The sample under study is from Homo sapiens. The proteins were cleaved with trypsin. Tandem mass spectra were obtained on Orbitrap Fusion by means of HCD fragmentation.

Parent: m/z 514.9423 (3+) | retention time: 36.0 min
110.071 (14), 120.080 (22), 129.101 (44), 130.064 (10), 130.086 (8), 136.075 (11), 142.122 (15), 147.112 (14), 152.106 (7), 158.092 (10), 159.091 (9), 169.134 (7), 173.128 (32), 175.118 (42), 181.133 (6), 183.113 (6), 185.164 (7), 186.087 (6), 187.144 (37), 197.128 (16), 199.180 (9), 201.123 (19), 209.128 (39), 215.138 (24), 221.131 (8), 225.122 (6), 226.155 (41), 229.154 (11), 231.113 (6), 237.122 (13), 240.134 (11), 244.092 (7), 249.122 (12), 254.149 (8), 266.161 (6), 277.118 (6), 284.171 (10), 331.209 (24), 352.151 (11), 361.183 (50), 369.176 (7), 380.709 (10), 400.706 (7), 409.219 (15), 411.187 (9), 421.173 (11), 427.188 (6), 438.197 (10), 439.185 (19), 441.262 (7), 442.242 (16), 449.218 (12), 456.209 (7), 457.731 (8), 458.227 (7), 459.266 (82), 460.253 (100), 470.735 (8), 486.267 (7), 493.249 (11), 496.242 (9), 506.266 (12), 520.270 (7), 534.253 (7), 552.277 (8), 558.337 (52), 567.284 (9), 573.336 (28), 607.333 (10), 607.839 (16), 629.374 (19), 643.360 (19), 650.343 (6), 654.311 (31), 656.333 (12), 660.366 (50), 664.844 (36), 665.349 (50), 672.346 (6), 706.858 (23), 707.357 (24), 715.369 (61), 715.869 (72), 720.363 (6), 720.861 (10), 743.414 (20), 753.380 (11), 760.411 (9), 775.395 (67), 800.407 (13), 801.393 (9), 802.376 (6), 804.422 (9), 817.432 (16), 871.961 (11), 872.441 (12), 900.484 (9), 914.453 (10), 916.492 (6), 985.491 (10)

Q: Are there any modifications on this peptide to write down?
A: No, none.

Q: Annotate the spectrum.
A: 175.12 is y_1 +R; 331.21 is y_3 +GV; 459.27 is y_4 +Q; 558.34 is y_5 +V; 629.37 is y_6 +A; 743.41 is y_7 +N; 607.33 is y_10(2+) +RWQ; 664.84 is y_11(2+) +D; 715.37 is y_12(2+) +T; 215.14 is b_2 +LT; 486.27 is b_4 +DR; 672.35 is b_5 +W; 800.41 is b_6 +Q; 400.71 is b_6(2+); 914.45 is b_7 +N; 457.73 is b_7(2+); 985.49 is b_8 +A; 493.25 is b_8(2+); 158.09 is y_1-NH3; 442.24 is y_4-NH3; 656.33 is y_11-NH3(2+); 706.86 is y_12-NH3(2+); 197.13 is b_2-H2O; 449.22 is b_7-NH3(2+); 187.14 is a_2; 159.09 is imm. W; 665.35 is y_11(2+) M+1; 707.36 is y_12-NH3(2+) M+1; 715.87 is y_12(2+) M+1

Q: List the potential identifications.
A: LTDRWQNAVQGVR (confidence 99%)

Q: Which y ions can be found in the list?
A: y1, y3, y4, y5, y6, y7, y10, y11 and y12.

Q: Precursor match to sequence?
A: The expected m/z is 514.9427, making the error -0.8 ppm.

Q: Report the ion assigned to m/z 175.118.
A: m/z 175.118 is assigned as y_1, that is, the last residue (R), charge 1+.